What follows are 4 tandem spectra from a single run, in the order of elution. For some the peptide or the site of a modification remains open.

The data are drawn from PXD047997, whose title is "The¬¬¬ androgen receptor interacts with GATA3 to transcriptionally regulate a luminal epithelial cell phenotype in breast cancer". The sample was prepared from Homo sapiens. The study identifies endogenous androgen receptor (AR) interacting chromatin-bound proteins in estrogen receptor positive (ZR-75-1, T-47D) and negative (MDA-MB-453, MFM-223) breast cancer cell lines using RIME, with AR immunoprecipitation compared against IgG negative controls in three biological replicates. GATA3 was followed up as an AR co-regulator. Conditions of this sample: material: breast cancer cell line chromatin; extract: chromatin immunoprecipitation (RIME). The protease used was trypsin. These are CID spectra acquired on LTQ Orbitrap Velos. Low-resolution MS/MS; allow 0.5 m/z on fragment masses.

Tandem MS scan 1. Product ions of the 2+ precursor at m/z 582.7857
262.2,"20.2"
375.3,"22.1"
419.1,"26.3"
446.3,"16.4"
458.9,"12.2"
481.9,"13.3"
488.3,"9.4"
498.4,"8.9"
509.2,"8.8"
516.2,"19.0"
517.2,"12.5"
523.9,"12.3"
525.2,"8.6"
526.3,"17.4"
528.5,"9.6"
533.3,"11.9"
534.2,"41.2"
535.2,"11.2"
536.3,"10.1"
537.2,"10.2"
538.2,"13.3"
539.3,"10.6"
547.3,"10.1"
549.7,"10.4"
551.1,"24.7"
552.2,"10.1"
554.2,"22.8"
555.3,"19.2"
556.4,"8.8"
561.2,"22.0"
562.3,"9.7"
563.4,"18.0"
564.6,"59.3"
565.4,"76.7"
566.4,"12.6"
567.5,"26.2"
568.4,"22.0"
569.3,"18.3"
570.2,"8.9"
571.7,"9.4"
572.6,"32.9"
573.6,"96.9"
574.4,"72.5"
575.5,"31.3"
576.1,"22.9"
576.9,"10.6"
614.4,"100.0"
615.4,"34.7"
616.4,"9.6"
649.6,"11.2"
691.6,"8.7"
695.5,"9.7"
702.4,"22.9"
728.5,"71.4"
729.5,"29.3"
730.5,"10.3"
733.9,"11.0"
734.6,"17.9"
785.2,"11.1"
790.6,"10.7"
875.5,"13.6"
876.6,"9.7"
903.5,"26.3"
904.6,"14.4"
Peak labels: y3 375.3 | y4 446.3 | y6 614.4 | y7 728.5 | y8 875.5 | y9++ 481.9 | b9 903.5 | b4-H2O 419.1 | y2 or a3 262.2 | precursor-H2O++ 573.6 | y6 iso1 615.4 | y7 iso1 729.5 | y8 iso1 876.6 | b9 iso1 904.6
First choice: N[Deamidated]SSFNPAALSR (confidence 0.98)
Modifications: deamidation on N1
Calculated monoisotopic mass: 1163.5571 Da
Matched intensity: 35%
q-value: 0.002
Observed mass: 1163.557 Da

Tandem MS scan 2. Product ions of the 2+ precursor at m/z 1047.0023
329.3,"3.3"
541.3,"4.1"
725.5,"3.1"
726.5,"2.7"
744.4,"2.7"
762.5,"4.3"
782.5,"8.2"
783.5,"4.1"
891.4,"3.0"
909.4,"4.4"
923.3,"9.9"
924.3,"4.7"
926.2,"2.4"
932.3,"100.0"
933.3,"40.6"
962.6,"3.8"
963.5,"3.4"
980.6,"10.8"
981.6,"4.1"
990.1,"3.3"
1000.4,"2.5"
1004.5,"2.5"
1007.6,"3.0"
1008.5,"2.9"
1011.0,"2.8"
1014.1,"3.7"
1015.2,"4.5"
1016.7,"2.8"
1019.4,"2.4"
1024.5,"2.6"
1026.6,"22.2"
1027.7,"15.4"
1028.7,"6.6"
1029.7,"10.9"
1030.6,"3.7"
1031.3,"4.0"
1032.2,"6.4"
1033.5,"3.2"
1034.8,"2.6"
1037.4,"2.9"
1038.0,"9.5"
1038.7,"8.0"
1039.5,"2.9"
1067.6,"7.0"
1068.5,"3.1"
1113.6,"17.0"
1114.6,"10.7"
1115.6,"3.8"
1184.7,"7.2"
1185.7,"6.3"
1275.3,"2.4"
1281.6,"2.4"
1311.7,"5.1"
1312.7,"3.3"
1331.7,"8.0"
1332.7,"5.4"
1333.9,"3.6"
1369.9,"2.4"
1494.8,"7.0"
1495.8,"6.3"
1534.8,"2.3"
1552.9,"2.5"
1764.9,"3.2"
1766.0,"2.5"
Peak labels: y3 329.3 | y5 541.3 | y7 725.5 | y8 782.5 | y10 1026.6 | y11 1113.6 | y12 1184.7 | y13 1331.7 | y14 1494.8 | y18++ 932.3 | b7 762.5 | b8 909.4 | b9 980.6 | b10 1067.6 | b12 1311.7 | b15 1552.9 | b17 1764.9 | y18-H2O++ 923.3 | b7-H2O 744.4 | b8-H2O 891.4 | b9-H2O 962.6 | b15-H2O 1534.8 | precursor-H2O++ 1038.0 | y8 iso1 783.5 | b9 iso1 981.6 | y10 iso1 1027.7 | b10 iso1 1068.5 | y11 iso1 1114.6 | y12 iso1 1185.7 | b12 iso1 1312.7 | y13 iso1 1332.7 | y14 iso1 1495.8
First choice: TEPGTLYFASPFGPSPN[Deamidated]GPR (confidence 0.95)
Modifications: deamidation on N17
Calculated monoisotopic mass: 2091.9902 Da
Matched intensity: 66%
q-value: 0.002
Observed mass: 2091.990 Da

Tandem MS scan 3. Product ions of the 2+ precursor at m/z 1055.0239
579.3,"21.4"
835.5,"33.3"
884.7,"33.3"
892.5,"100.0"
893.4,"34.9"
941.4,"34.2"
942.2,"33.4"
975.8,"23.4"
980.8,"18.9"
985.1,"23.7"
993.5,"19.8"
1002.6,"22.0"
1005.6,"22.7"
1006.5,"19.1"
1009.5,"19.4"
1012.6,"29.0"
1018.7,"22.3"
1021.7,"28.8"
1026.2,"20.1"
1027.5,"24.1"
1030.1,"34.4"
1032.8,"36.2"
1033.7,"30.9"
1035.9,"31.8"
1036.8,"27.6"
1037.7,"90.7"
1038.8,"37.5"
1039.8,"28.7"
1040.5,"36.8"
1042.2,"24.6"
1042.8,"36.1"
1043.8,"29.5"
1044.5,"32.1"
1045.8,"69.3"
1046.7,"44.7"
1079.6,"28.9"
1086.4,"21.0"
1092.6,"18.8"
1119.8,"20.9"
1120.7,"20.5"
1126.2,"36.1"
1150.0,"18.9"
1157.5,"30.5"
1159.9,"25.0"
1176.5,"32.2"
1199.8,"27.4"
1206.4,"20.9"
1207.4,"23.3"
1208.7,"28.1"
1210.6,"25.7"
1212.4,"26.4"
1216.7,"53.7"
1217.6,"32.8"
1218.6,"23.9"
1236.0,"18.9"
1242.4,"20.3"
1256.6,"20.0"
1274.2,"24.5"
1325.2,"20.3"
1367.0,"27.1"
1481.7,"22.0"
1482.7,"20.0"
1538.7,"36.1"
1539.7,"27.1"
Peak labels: y5 579.3 | y10 1079.6 | y11 1208.7 | y14 1481.7 | y15 1538.7 | y18++ 941.4 | precursor-H2O++ 1045.8 | y14 iso1 1482.7 | y15 iso1 1539.7
First choice: NIITEGN[Deamidated]GTESLNSVITSMK (confidence 0.70); FGLLDQDLSNIGPAYDNQK with an M+1 precursor (confidence 0.05)
Observed mass: 2108.033 Da

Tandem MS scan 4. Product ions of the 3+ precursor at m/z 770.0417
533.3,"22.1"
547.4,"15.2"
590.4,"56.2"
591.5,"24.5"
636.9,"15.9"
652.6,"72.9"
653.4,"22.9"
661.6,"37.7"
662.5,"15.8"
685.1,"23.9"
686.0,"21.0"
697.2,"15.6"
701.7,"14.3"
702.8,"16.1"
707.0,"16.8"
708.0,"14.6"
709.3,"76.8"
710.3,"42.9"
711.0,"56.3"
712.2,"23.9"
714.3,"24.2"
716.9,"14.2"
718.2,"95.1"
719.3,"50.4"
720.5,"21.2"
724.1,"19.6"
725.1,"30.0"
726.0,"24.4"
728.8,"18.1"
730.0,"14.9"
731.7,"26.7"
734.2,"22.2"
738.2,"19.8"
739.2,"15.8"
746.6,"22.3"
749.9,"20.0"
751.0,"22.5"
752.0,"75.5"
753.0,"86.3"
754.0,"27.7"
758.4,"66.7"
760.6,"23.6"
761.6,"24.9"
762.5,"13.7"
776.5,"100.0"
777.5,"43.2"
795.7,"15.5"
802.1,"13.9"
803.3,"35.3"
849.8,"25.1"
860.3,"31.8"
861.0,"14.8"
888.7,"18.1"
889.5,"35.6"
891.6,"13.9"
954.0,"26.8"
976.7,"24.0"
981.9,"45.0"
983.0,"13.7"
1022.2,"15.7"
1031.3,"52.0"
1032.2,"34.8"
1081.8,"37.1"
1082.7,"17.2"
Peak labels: y5 533.3 | y6 590.4 | y8 776.5 | y9 889.5 | y11++ 547.4 | y13++ 652.6 | y14++ 709.3 | y17++ 849.8 | y19++ 976.7 | b12++ 636.9 | b15++ 795.7 | b16++ 860.3 | b17++ 888.7 | b20++ 1031.3 | b21++ 1081.8 | b13-H3PO4++ 661.6 | b14-H3PO4++ 718.2 | b15-H3PO4++ 746.6 | y6 iso1 591.5 | y8 iso1 777.5
First choice: DLQSS[Phospho]PPSLPLGFLGEGDAVTK (confidence 0.65); DLQS[Phospho]SPPSLPLGFLGEGDAVTK (confidence 0.15); DLQSSPPS[Phospho]LPLGFLGEGDAVTK (confidence 0.10)
Observed mass: 2307.103 Da